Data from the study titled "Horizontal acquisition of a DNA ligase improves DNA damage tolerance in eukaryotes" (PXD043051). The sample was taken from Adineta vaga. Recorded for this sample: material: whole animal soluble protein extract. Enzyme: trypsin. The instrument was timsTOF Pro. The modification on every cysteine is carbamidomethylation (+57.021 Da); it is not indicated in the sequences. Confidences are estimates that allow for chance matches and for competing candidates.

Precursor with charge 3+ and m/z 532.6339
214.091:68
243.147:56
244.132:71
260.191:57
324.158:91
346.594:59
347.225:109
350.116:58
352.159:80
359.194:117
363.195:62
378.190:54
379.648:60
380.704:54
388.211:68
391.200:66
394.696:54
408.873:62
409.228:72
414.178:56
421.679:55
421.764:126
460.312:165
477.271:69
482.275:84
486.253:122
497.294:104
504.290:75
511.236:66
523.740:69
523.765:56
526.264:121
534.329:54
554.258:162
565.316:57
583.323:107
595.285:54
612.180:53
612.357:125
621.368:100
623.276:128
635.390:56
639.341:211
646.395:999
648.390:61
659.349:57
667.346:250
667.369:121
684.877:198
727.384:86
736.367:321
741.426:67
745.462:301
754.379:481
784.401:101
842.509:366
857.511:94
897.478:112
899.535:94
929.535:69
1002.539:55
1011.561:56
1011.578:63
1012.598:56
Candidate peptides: {"KFDYISPVWLSIK": "very high, 99%"}
Modifications: none
Calculated monoisotopic mass: 1594.8759 Da
Precursor mass error: +2.5 ppm
Intensity explained: 48%
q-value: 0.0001
Measured neutral mass: 1594.880 Da
Residues whose order the peaks leave open: K1-D3, S11-K13
Ion assignments:
347.225: y3
391.200: b3
421.764: y7^2+
460.312: y4
526.264: a4
554.258: b4
583.323: internal PVWLS
646.395: y5
667.346: b5
736.367: b6-H2O
745.462: y6
754.379: b6
842.509: y7
929.535: y8